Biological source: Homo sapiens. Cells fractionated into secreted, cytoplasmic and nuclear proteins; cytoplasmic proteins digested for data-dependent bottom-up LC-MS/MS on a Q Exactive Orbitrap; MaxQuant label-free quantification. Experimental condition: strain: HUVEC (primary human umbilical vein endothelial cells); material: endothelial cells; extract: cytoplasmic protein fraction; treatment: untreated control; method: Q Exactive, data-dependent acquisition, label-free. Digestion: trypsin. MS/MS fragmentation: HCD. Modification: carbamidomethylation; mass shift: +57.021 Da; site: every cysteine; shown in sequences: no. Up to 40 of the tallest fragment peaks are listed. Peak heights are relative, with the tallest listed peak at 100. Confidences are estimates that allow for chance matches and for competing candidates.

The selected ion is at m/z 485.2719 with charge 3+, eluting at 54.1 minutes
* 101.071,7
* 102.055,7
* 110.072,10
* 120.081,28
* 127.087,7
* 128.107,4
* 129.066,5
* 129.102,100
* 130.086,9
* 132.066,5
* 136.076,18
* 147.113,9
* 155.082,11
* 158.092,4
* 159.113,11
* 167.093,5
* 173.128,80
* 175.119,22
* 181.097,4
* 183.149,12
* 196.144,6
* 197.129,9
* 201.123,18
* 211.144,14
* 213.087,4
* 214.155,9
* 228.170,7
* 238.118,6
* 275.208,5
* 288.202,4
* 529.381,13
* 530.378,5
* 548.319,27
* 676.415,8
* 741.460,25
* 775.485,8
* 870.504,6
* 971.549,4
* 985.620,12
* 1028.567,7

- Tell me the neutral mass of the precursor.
  That works out to 1452.794 Da: (m/z − 1.00728) × 3.

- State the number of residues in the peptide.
  14 residues long.

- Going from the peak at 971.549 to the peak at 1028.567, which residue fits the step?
  Observed 57.018, residue mass 57.021, matched to glycine (G).

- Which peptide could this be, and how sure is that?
  SLAGPGTEPDKILR
ID confidence: 0.99

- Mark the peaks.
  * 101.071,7 ?
* 102.055,7 imm(E)
* 110.072,10 ?
* 120.081,28 ?
* 127.087,7 ?
* 128.107,4 ?
* 129.066,5 ?
* 129.102,100 ?
* 130.086,9 ?
* 132.066,5 ?
* 136.076,18 ?
* 147.113,9 ?
* 155.082,11 ?
* 158.092,4 y1-NH3
* 159.113,11 ?
* 167.093,5 ?
* 173.128,80 a2
* 175.119,22 y1
* 181.097,4 ?
* 183.149,12 ?
* 196.144,6 ?
* 197.129,9 ?
* 201.123,18 b2
* 211.144,14 ?
* 213.087,4 ?
* 214.155,9 ?
* 228.170,7 ?
* 238.118,6 ?
* 275.208,5 ?
* 288.202,4 y2
* 529.381,13 y4
* 530.378,5 ?
* 548.319,27 ?
* 676.415,8 ?
* 741.460,25 y6
* 775.485,8 ?
* 870.504,6 y7
* 971.549,4 y8
* 985.620,12 ?
* 1028.567,7 y9

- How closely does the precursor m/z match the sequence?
  Expected m/z 485.2718; deviation +0.2 ppm.

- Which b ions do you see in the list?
  b2.

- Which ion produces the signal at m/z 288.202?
  m/z 288.202 is due to y2, that is, the last 2 residues (LR), charge 1+.

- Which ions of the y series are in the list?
  y1, y2, y4, y6, y7, y8 and y9.